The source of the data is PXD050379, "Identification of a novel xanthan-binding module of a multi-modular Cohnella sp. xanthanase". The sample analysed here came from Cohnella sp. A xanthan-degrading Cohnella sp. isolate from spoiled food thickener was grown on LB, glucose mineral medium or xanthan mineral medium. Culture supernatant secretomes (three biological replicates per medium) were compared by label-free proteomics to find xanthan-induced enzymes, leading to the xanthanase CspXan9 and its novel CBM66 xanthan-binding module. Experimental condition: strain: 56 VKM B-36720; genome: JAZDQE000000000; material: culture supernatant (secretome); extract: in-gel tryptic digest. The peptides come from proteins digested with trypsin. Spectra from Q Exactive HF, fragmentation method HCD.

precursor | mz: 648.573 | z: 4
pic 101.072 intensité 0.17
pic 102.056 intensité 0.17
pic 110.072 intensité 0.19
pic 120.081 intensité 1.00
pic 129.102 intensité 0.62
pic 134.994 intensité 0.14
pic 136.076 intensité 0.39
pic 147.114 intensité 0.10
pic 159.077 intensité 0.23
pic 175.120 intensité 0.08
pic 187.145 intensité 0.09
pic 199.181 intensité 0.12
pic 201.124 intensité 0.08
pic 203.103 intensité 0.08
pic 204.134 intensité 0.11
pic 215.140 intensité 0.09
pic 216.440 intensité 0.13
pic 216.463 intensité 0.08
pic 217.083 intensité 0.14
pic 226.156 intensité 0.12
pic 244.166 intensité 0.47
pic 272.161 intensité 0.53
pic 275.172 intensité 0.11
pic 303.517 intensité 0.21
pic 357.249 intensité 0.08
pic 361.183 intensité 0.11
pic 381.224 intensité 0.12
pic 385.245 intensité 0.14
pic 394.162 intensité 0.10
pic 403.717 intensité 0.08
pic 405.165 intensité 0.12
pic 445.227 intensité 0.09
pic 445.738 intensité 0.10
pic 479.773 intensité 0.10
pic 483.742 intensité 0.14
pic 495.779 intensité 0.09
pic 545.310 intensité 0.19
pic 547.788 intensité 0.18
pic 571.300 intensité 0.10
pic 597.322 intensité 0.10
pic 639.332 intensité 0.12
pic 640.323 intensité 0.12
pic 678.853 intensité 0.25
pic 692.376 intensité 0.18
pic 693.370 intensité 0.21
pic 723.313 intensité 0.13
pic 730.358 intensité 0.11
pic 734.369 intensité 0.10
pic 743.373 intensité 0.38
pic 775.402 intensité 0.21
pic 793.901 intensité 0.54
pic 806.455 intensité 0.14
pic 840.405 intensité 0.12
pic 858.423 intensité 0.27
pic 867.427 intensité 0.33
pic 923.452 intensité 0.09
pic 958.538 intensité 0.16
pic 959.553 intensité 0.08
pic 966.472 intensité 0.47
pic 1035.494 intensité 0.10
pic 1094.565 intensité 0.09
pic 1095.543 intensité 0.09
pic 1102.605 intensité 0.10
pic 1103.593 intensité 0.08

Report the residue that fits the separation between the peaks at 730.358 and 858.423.
Subtraction gives 128.065, which matches the residue mass of glutamine (Q) (128.059).

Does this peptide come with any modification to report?
Nope.

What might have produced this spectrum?
TGLLTDEQFTEYVKPEDMIHPK
Reliability: 99%

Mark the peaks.
147.114 -> y1, 244.166 -> y2, 381.224 -> y3, 966.472 -> y8, 483.742 -> y8++, 1094.565 -> y9, 547.788 -> y9++, 597.322 -> y10++, 678.853 -> y11++, 743.373 -> y12++, 793.901 -> y13++, 867.427 -> y14++, 159.077 -> b2, 272.161 -> b3, 385.245 -> b4, 730.358 -> b7, 858.423 -> b8, 129.102 -> y1-H2O, 226.156 -> y2-H2O, 734.369 -> y12-H2O++, 840.405 -> b8-H2O, 357.249 -> a4, 187.145 -> int LT-CO, 215.140 -> int LT, 217.083 -> int TD, 394.162 -> int TEY, 723.313 -> int PEDMIH, 101.072 -> imm Q, 102.056 -> imm E, 110.072 -> imm H, 120.081 -> imm F, 136.076 -> imm Y

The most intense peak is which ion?
mz=120.081; ion=imm F; description=the immonium ion of phenylalanine

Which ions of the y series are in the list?
y1, y2, y3, y8, y9, y10, y11, y12, y13 and y14.

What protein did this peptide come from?
Fumarate hydratase class II (fumC, A0ABT6TTG7, Cohnella hashimotonis), residues 441 to 462.